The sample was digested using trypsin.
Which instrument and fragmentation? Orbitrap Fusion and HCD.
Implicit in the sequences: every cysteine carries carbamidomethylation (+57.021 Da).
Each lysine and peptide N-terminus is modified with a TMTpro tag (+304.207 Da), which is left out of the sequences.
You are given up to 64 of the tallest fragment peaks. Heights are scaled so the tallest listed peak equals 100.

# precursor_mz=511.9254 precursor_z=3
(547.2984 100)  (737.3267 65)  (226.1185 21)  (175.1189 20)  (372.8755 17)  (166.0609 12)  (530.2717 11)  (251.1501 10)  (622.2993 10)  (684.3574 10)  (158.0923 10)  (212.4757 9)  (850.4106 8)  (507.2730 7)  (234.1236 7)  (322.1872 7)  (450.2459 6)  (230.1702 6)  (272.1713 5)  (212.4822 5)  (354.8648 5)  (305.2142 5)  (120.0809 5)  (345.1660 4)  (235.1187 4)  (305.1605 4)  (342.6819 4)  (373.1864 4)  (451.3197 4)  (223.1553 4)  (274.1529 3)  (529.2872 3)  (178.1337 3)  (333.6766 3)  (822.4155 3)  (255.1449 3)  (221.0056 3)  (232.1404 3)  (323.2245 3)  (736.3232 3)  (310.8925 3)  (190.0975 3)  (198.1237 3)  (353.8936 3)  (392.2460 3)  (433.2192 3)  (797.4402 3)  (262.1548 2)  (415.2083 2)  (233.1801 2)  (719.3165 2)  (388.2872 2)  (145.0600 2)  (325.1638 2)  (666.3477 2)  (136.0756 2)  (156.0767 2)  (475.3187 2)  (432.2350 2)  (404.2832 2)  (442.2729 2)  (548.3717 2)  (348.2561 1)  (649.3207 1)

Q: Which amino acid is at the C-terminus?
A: R (arginine).

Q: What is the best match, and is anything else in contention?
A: SDDDIHPQFR
Probability correct: 99%

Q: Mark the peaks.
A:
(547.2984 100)[y4]  (737.3267 65)[b4]  (226.1185 21)[PQ internal]  (175.1189 20)[y1]  (372.8755 17)[none]  (166.0609 12)[none]  (530.2717 11)[y4-NH3]  (251.1501 10)[IH internal]  (622.2993 10)[b3]  (684.3574 10)[y5]  (158.0923 10)[y1-NH3]  (212.4757 9)[none]  (850.4106 8)[b5]  (507.2730 7)[b2]  (234.1236 7)[none]  (322.1872 7)[y2]  (450.2459 6)[y3]  (230.1702 6)[none]  (272.1713 5)[none]  (212.4822 5)[none]  (354.8648 5)[none]  (305.2142 5)[intact tag]  (120.0809 5)[immonium F]  (345.1660 4)[none]  (235.1187 4)[HP internal]  (305.1605 4)[y2-NH3]  (342.6819 4)[y5(2+)]  (373.1864 4)[PQF internal]  (451.3197 4)[none]  (223.1553 4)[IH-CO internal]  (274.1529 3)[y4(2+)]  (529.2872 3)[y4-H2O]  (178.1337 3)[none]  (333.6766 3)[none]  (822.4155 3)[a5]  (255.1449 3)[none]  (221.0056 3)[none]  (232.1404 3)[none]  (323.2245 3)[none]  (736.3232 3)[none]  (310.8925 3)[none]  (190.0975 3)[none]  (198.1237 3)[PQ-CO internal]  (353.8936 3)[none]  (392.2460 3)[b1]  (433.2192 3)[y3-NH3]  (797.4402 3)[y6]  (262.1548 2)[none]  (415.2083 2)[none]  (233.1801 2)[none]  (719.3165 2)[b4-H2O]  (388.2872 2)[none]  (145.0600 2)[none]  (325.1638 2)[none]  (666.3477 2)[none]  (136.0756 2)[none]  (156.0767 2)[none]  (475.3187 2)[none]  (432.2350 2)[y3-H2O]  (404.2832 2)[none]  (442.2729 2)[none]  (548.3717 2)[none]  (348.2561 1)[none]  (649.3207 1)[none]

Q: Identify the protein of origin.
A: Protein N-terminal glutamine amidohydrolase (Ntaq1, Q5BJV9), residues 120 to 129 (not unique: other genes encoding it, 1).